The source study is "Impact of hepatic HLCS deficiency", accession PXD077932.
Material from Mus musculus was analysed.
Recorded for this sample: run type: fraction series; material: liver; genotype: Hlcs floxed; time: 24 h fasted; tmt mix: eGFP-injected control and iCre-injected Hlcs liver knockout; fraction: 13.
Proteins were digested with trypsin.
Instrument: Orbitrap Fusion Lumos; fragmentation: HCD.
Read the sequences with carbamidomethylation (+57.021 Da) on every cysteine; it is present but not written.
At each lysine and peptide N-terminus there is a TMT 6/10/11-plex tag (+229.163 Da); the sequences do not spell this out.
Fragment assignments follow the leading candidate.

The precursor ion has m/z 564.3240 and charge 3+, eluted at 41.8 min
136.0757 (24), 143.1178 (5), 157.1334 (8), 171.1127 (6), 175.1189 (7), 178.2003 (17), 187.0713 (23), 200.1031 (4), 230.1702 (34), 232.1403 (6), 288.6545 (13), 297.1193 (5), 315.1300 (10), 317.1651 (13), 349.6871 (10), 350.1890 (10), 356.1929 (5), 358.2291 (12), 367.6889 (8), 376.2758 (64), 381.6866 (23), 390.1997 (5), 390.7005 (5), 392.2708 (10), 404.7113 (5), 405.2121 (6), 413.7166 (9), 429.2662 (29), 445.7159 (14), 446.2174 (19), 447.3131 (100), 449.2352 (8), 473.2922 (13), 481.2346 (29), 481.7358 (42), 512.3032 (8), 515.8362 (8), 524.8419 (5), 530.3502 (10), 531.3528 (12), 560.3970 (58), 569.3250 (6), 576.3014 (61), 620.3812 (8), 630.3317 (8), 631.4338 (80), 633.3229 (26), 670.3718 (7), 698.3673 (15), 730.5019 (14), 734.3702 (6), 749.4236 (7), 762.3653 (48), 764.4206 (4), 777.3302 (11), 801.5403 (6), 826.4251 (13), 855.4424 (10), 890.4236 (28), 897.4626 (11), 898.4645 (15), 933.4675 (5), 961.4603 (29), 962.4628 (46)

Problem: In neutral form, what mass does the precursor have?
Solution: Taking the proton mass 1.00728 off the m/z and then multiplying by 3 gives 1689.950 Da.

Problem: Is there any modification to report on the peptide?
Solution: Yes, it bears oxidation on M3.

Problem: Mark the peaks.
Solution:
mz,ion
376.2758,y(1)+ +K
447.3131,y(2)+ +A
560.3970,y(3)+ +L
631.4338,y(4)+ +A
730.5019,y(5)+ +V
801.5403,y(6)+ +A
358.2291,b(1)+ +Q
429.2662,b(2)+ +A
576.3014,b(3)+ +M[+15.9949]
633.3229,b(4)+ +G
762.3653,b(5)+ +E
890.4236,b(6)+ +Q
961.4603,b(7)+ +A
512.3032,b(3)-CH4SO+
569.3250,b(4)-CH4SO+
698.3673,b(5)-CH4SO+
826.4251,b(6)-CH4SO+
897.4626,b(7)-CH4SO+
734.3702,a(5)+
933.4675,a(7)+
143.1178,internal AV-CO
171.1127,internal AV
187.0713,internal GE
200.1031,internal QA
297.1193,internal GEQ-H2O
315.1300,internal GEQ
230.1702,cleaved tag

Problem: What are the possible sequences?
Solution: QAM[+15.9949]GEQAVALAK
Probability: 0.99

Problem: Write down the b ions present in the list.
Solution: b1, b2, b3, b4, b5, b6 and b7.